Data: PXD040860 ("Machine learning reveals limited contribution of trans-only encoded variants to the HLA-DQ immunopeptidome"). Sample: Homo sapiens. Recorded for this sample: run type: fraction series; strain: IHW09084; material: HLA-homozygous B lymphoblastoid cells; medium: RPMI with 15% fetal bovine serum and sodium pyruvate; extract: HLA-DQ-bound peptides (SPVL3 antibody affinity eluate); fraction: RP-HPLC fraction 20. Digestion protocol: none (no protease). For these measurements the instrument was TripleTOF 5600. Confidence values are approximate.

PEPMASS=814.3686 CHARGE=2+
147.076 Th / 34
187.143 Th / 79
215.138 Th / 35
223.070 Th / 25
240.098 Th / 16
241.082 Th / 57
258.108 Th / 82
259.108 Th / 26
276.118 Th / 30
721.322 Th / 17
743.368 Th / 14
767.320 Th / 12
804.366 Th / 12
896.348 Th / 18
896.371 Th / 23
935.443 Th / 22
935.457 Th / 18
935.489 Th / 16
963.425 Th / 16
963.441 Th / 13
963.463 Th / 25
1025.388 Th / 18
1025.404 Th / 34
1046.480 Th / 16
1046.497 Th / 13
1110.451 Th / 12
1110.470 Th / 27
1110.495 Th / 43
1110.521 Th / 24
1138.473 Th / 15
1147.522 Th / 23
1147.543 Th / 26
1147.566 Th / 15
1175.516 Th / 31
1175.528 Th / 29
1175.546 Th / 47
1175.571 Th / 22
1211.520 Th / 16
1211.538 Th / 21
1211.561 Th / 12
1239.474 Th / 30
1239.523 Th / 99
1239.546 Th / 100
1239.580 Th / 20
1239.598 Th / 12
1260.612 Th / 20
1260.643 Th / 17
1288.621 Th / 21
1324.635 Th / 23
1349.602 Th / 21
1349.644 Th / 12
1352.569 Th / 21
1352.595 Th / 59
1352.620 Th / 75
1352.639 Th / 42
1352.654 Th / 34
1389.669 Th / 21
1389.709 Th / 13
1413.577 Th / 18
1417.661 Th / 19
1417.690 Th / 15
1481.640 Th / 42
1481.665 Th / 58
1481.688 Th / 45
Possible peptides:
* TLEENRGYM[Oxidation]EIEQ	0.99
Modified residues: oxidation on M9
Formula: C67H106N18O27S
Precursor mass error: +1.9 ppm
Bonds covered: 7 of 12
Residues whose order the peaks leave open: T1-L2, E3-R6, G7-Y8
Annotation:
- 147.076: y1
- 276.118: y2
- 1413.577: y11
- 215.138: b2
- 743.368: b6
- 963.463: b8
- 1110.495: b9
- 1239.523: b10
- 1352.620: b11
- 1481.665: b12
- 258.108: y2-18
- 1138.473: y9-17
- 1349.602: y11-64
- 1175.528: b10-64
- 1288.621: b11-64
- 1417.661: b12-64
- 187.143: a2
- 935.457: a8
- 1211.538: a10